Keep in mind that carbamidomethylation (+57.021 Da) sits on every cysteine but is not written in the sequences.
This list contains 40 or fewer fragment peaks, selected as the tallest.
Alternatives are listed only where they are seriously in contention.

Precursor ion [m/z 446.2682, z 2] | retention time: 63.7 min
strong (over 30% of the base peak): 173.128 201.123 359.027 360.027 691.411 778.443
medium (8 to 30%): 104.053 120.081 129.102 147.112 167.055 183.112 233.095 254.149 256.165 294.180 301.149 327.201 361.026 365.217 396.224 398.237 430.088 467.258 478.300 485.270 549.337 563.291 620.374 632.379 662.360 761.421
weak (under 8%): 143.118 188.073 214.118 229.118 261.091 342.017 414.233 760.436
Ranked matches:
  ISAAALAFK (0.99)
Theoretical neutral mass: 890.5226 Da; Error: -0.8 ppm; Bond coverage: 8 of 8; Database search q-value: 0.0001; Protein match: dynamin GTPase (AXG93_1838s1110, A0A176WGT2); Species: Marchantia polymorpha; Order taken from the database: none
Ions assigned:
120.081 → immonium F
129.102 → y1-H2O
147.112 → y1
173.128 → a2
183.112 → b2-H2O
201.123 → b2
214.118 → int(AAA)
254.149 → b3-H2O
256.165 → int(AAL)
294.180 → y2
301.149 → int(SAAA)
327.201 → int(AAAL)
365.217 → y3
396.224 → b5-H2O
414.233 → b5
478.300 → y4
549.337 → y5
620.374 → y6
691.411 → y7
760.436 → y8-H2O
761.421 → y8-NH3
778.443 → y8

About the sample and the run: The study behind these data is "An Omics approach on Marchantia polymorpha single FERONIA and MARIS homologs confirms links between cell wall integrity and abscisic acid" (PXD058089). Sample organism: Marchantia polymorpha. Sample conditions: run type: fraction series; material: thallus with rhizoids; pooled conditions: Tak-1, Tak-2, Mpfer-1, Mpmri-1; extract: strong cation exchange fractionation; fraction: SCX fraction 7. Peptides were produced with trypsin as the protease. Tandem mass spectra were obtained on Q Exactive Plus by means of HCD fragmentation.